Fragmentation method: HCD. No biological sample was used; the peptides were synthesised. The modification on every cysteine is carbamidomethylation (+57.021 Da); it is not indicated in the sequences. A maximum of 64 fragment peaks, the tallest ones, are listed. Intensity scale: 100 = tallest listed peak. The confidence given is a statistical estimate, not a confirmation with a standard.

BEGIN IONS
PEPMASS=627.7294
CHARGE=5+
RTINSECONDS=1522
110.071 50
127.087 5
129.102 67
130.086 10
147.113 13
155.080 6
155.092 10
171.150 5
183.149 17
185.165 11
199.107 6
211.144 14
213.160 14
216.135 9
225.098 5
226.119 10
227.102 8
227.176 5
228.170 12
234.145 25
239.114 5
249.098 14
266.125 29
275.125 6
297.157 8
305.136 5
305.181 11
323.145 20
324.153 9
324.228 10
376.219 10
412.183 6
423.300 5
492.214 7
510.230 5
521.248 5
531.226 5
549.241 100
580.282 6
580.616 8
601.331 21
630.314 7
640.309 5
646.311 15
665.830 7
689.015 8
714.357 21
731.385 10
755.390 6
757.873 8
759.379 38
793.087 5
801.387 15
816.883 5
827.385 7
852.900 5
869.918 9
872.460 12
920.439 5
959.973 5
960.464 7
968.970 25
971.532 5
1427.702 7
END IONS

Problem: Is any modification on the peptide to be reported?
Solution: The answer is no.

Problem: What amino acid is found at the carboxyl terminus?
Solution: K, lysine.

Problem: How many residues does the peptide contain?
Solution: The peptide has 30 residues.

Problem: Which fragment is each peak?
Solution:
m/z 147.113: y1 +K
m/z 234.145: y2 +S
m/z 305.181: y3 +A
m/z 376.219: y4 +A
m/z 601.331: y6 +PQ
m/z 630.314: y12^2+
m/z 665.830: y13^2+ +A
m/z 1427.702: y14 +P
m/z 714.357: y14^2+
m/z 757.873: y15^2+ +S
m/z 801.387: y16^2+ +S
m/z 869.918: y17^2+ +H
m/z 580.282: y17^3+
m/z 920.439: y18^2+ +T
m/z 968.970: y19^2+ +P
m/z 646.311: y19^3+
m/z 689.015: y20^3+ +K
m/z 266.125: b2 +HQ
m/z 323.145: b3 +G
m/z 549.241: b5 +PE
m/z 275.125: b5^2+
m/z 759.379: b7 +PL
m/z 872.460: b8 +L
m/z 971.532: b9 +V
m/z 129.102: y1-H2O
m/z 130.086: y1-NH3
m/z 216.135: y2-H2O
m/z 249.098: b2-NH3
m/z 305.136: b3-H2O
m/z 531.226: b5-H2O
m/z 521.248: a5
m/z 731.385: a7
m/z 127.087: internal-GP-CO
m/z 155.080: internal-GP
m/z 183.149: internal-PL-CO
m/z 185.165: internal-LV-CO
m/z 199.107: internal-PT
m/z 211.144: internal-PL
m/z 213.160: internal-LV
m/z 225.098: internal-HS
m/z 226.119: internal-PQ
m/z 227.102: internal-PE
m/z 227.176: internal-LL
m/z 228.170: internal-VK
m/z 239.114: internal-TH
m/z 297.157: internal-PQA
m/z 324.153: internal-PEP
m/z 324.228: internal-PLL
m/z 412.183: internal-QGPE
m/z 423.300: internal-PLLV
m/z 510.230: internal-PTHSS
m/z 110.071: imm(H)
m/z 580.616: y17^3+ iso1

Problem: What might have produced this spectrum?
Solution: HQGPEPLLVVKPTHSSPAGGCREVPQAASK (near certain)